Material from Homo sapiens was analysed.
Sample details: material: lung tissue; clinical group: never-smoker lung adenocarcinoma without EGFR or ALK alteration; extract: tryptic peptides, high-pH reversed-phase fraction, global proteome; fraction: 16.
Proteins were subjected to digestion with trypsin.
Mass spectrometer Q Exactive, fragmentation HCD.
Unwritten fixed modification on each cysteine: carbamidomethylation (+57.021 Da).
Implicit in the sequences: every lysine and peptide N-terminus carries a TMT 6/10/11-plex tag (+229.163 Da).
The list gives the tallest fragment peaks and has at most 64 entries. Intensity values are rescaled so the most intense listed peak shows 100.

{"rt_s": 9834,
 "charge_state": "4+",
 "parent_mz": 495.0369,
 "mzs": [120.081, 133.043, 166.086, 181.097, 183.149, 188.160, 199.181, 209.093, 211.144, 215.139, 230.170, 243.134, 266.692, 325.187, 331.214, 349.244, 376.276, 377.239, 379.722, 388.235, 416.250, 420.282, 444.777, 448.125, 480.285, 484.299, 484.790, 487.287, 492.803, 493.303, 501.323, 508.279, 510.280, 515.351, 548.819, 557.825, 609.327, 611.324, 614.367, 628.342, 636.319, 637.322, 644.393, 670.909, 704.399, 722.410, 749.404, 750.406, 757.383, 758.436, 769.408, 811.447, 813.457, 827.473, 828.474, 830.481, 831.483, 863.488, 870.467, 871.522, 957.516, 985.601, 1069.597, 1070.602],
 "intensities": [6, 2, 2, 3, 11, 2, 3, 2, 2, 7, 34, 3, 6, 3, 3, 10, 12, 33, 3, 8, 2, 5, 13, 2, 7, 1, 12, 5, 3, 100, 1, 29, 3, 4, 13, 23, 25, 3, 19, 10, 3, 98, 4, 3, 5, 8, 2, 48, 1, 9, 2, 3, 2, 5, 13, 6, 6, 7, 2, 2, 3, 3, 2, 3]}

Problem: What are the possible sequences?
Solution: FMELLEPLNERK
Assignment confidence: very high
Lower-ranked matches: none found

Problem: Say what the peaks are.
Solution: 120.081 -> immonium F | 183.149 -> int. PL-CO | 211.144 -> int. PL | 215.139 -> int. EL-CO | 230.170 -> whole tag | 243.134 -> int. EL | 266.692 -> y2²⁺ | 325.187 -> int. PLN | 331.214 -> y3²⁺ | 349.244 -> a1 | 376.276 -> y1 | 377.239 -> b1 | 379.722 -> y4-NH3²⁺ | 388.235 -> y4²⁺ | 444.777 -> y5²⁺ | 480.285 -> a2 | 484.299 -> y6-H2O²⁺ | 484.790 -> y6-NH3²⁺ | 493.303 -> y6²⁺ | 508.279 -> b2 | 515.351 -> y2-NH3 | 548.819 -> y7-H2O²⁺ | 557.825 -> y7²⁺ | 609.327 -> a3 | 614.367 -> y8²⁺ | 637.322 -> b3 | 644.393 -> y3-NH3 | 670.909 -> y9²⁺ | 722.410 -> a4 | 750.406 -> b4 | 758.436 -> y4-NH3 | 863.488 -> b5 | 871.522 -> y5-NH3 | 985.601 -> y6

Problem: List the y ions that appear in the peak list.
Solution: y1, y2, y3, y4, y5, y6, y7, y8 and y9.

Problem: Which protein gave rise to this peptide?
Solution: Spectrin beta chain, non-erythrocytic 1 (SPTBN1, Q01082), residues 1467 to 1478.

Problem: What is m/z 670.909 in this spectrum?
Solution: The identity of the m/z 670.909 peak is y9²⁺: the last 9 residues (LLEPLNERK), charge 2+.